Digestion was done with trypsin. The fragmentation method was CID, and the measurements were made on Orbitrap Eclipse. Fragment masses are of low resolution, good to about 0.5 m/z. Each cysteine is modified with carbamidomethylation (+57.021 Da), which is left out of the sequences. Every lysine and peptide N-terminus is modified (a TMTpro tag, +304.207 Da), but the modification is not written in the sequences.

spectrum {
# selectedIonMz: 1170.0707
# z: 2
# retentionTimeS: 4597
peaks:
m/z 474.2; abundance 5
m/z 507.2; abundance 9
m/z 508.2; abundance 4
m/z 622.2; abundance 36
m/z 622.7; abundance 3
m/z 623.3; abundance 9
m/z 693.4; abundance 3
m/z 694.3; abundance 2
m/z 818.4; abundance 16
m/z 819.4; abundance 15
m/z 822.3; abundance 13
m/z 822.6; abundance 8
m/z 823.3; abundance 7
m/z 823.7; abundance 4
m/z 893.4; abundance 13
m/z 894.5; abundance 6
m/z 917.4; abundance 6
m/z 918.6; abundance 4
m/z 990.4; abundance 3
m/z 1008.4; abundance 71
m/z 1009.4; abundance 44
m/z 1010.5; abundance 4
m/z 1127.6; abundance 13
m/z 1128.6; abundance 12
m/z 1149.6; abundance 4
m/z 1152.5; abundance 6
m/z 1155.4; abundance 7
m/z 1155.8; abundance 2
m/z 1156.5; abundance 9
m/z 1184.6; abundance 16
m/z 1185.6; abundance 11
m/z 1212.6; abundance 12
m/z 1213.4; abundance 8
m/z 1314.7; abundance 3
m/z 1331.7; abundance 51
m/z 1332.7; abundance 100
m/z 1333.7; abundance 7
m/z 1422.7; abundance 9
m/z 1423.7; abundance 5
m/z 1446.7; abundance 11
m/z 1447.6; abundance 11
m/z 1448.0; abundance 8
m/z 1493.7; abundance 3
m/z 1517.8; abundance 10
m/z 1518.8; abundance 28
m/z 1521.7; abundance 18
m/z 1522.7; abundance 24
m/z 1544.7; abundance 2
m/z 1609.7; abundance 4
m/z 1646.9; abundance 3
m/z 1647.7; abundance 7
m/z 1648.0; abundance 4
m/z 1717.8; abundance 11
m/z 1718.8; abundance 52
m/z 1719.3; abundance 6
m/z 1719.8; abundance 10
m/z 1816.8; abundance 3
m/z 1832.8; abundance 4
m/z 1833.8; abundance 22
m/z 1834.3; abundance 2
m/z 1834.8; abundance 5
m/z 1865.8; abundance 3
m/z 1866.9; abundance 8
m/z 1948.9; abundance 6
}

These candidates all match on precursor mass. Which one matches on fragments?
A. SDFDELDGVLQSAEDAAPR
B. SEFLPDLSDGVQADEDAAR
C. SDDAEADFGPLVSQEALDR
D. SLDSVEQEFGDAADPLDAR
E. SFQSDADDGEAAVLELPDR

Answer: C

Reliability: firm
Fragment matches:
  474.2 y4
  818.4 y7
  917.4 y8
  1127.6 y10
  1184.6 y11
  1331.7 y12
  1446.7 y13
  1517.8 y14
  1646.9 y15
  1717.8 y16
  1832.8 y17
  507.2 b2
  622.2 b3
  693.4 b4
  822.3 b5
  893.4 b6
  1008.4 b7
  1155.4 b8
  1212.6 b9
  1422.7 b11
  1521.7 b12
  1865.8 b15
  1314.7 y12-17
  990.4 b7-18
  1718.8 b14-18
  1493.7 a12
  508.2 b2 iso1
  894.5 b6 iso1
  918.6 y8 iso1
  1009.4 b7 iso1
  1185.6 y11 iso1
  1213.4 b9 iso1
  1423.7 b11 iso1
  1447.6 y13 iso1